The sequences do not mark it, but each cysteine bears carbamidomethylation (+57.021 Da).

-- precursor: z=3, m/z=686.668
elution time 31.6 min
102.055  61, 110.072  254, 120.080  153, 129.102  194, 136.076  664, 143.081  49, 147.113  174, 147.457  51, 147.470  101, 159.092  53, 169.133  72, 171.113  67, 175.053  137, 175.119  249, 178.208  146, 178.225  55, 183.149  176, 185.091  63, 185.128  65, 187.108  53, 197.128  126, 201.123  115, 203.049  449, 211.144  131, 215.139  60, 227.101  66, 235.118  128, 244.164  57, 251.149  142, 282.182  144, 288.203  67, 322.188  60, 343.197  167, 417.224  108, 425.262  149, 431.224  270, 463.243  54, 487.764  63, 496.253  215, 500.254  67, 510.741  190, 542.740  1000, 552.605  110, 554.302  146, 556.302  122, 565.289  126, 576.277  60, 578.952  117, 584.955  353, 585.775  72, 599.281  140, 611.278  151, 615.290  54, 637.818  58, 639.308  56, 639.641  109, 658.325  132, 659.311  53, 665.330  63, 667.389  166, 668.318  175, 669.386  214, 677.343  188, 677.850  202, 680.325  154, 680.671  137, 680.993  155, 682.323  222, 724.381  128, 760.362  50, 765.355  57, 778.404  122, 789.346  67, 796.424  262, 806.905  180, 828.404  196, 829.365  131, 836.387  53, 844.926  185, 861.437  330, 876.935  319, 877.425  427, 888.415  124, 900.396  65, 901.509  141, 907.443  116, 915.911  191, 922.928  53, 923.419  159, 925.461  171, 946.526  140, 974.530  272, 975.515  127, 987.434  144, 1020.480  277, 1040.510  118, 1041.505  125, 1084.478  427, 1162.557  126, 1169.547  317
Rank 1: AAYPHLAHLPSAM(+15.99)ADSSFR
Estimated probability: 0.99
Modified residues: oxidation on M13
Share of listed intensity explained: 52%
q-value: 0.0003
Peptide ends: one end was not made by the enzyme
Order taken from the database: H5-A7
Assignments: y10++ = 542.740 | imm. Y = 136.076 | y16++ isotope = 877.425 | y10 = 1084.478 | y16+++ = 584.955 | b8 = 861.437 | y16++ = 876.935 | y10-CH4SO = 1020.480 | b9 = 974.530 | b8++ = 431.224 | imm. H = 110.072 | y1 = 175.119 | y6 = 682.323 | y4 = 496.253 | int(PHLAHL) = 669.386 | y15++ = 828.404 | y10-CH4SO++ = 510.741 | y16-CH4SO++ = 844.926 | y9-CH4SO = 923.419 | precursor-NH3+++ = 680.993 | imm. F = 120.080 | y5 = 611.278 | y9 = 987.434 | y11++ = 599.281 | a9 = 946.526 | precursor-H2O+++ = 680.671 | y7 = 829.365 | b7 = 724.381 | int(PHLAH) = 556.302 | y17+++ isotope = 639.641 | y8 = 900.396 | b9++ = 487.764 | precursor-CH4SO+++ = 665.330 | y2 = 322.188 | y7-CH4SO = 765.355 | y17+++ = 639.308 | y12-NH3++ = 659.311 | y8-CH4SO = 836.387 | b2 = 143.081

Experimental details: Conditions of this sample: run type: standard; material: synthetic tryptic peptide pool. Run on Orbitrap Fusion ETD, fragmented with HCD. Source: synthetic peptides.